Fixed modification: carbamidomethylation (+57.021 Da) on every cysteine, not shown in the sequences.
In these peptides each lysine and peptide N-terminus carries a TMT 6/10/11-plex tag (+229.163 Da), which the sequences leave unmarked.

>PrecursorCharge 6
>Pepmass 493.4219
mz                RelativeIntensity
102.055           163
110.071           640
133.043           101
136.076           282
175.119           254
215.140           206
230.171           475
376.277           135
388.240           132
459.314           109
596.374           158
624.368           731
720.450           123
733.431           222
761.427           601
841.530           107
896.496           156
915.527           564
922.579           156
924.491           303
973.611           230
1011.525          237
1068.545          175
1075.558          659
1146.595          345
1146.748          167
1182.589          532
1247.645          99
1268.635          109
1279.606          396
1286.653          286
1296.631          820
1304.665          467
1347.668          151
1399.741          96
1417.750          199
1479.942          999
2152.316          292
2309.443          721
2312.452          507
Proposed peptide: TGVHHYSGNNIELGTACGKYYR
Est. probability: 0.99
Modifications: only the fixed ones | Formula: C124[13C]8H201N35[15N]2O38S | Theoretical neutral mass: 2954.4863 Da | Precursor error: +0.5 ppm | Intensity explained: 71% | Cleavages seen: 15 of 21 | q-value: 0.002 | Observed mass: 2954.488 Da | Residues the ladder does not order: T1-G2, V3-H4, I11-E12, G18-Y21
Interpreted peaks: {"b10+": 1296.631, "b4+": 624.368, "y6+": 1075.558, "H immonium": 110.071, "b5+": 761.427, "y5+": 915.527, "b9+": 1182.589, "whole tag": 230.171, "y9+": 1304.665, "b10-NH3+": 1279.606, "y7+": 1146.595, "b6+": 924.491, "y9-H2O+": 1286.653, "Y immonium": 136.076, "y1+": 175.119, "b7+": 1011.525, "a5+": 733.431, "y10+": 1417.750, "b8+": 1068.545, "E immonium": 102.055, "a4+": 596.374, "a6+": 896.496, "b2+": 388.240, "a3+": 459.314, "a10+": 1268.635, "C(cam) immonium": 133.043, "y8+": 1247.645, "y10-H2O+": 1399.741}

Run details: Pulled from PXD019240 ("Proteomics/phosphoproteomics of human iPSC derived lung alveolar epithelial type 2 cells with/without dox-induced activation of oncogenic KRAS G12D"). Organism of origin: Homo sapiens. Recorded for this sample: strain: iPSC line with NKX2-1 GFP and SFTPC tdTomato reporters; material: iPSC-derived alveolar epithelial type 2 cells; genotype: doxycycline-inducible KRAS G12D in AAVS1; extract: whole proteome; tmt mix: doxycycline vs vehicle. The digestion used trypsin. Instrument: Q Exactive HF-X. The software merged each recognised isotope cluster into one peak at charge 1.